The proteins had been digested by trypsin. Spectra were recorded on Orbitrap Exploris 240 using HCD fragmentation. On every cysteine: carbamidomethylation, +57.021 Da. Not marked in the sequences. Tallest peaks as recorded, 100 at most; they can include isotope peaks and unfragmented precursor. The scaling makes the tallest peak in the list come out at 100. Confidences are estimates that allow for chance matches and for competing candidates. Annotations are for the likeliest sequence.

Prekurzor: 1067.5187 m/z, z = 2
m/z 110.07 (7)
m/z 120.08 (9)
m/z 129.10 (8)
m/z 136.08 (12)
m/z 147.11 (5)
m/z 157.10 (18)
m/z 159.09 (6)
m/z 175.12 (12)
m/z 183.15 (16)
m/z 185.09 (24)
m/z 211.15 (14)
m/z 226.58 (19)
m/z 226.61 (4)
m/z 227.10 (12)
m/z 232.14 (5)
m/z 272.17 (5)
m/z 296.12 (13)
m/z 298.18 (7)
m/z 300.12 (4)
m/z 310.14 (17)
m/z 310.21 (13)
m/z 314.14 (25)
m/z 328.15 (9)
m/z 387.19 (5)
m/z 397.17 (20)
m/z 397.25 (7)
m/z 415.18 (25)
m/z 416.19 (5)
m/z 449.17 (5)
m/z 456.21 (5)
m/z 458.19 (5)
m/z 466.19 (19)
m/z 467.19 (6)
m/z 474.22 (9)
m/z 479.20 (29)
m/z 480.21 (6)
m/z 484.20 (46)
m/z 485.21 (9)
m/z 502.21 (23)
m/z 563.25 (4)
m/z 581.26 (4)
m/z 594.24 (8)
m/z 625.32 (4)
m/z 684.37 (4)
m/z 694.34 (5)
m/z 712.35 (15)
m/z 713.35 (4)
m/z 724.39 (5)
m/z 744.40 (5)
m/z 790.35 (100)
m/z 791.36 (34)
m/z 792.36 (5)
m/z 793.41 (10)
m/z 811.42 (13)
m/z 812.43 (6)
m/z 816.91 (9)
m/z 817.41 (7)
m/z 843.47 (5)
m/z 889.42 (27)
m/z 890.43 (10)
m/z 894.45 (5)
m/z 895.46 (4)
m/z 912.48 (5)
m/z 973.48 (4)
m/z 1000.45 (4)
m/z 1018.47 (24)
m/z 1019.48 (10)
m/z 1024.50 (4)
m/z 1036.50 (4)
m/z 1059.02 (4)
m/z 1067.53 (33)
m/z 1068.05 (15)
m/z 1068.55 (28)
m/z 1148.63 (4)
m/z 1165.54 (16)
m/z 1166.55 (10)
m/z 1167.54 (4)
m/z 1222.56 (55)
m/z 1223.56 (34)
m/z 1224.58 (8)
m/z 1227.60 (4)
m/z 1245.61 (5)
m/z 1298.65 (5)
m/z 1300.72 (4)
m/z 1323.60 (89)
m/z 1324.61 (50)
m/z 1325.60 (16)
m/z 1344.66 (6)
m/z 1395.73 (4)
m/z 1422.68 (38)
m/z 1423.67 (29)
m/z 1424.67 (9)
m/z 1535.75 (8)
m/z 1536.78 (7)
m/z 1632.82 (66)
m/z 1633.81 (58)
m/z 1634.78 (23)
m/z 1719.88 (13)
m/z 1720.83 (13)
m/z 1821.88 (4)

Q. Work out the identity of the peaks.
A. y1 (175.12); y2 (232.14); y4 (479.20); y5 (594.24); y7 (790.35); y8 (889.42); y9 (1018.47); y10 (1165.54); y11 (1222.56); y12 (1323.60); y13 (1422.68); y14 (1535.75); y15 (1632.82); y15^2 (816.91); b2 (185.09); b3 (314.14); b4 (415.18); b5 (502.21); b7 (712.35); b8 (811.42); b9 (912.48); b12 (1245.61); b13 (1344.66); y9-H2O (1000.45); b3-H2O (296.12); b4-H2O (397.17); b5-H2O (484.20); b6-H2O (581.26); b7-H2O (694.34); b8-H2O (793.41); b9-H2O (894.45); b12-H2O (1227.60); a2 (157.10); a4 (387.19); internal PI-CO (183.15); internal PI (211.15); internal PE (227.10); internal SPI (298.18); internal PET-H2O (310.14); internal PIV (310.21); internal PET (328.15); internal SPIV (397.25); internal PETSPI (625.32); imm(F) (120.08); b4 13C (416.19); y4 13C (480.21); b5-H2O 13C (485.21); b7 13C (713.35); y7 13C (791.36); y7 13C2 (792.36); b8 13C (812.43); y15^2 13C (817.41); y8 13C (890.43); b9-H2O 13C (895.46); y9 13C (1019.48); y10 13C (1166.55); y10 13C2 (1167.54); y11 13C (1223.56); y12 13C (1324.61); y12 13C2 (1325.60); y15 13C (1633.81)

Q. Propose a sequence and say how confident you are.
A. SPETSPIVTGFEVPVDCSGR, probability 0.99

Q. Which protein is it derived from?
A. Uncharacterized protein At2g46100 (O82358), residues 80 to 99 (other genes whose proteins hold it: 1).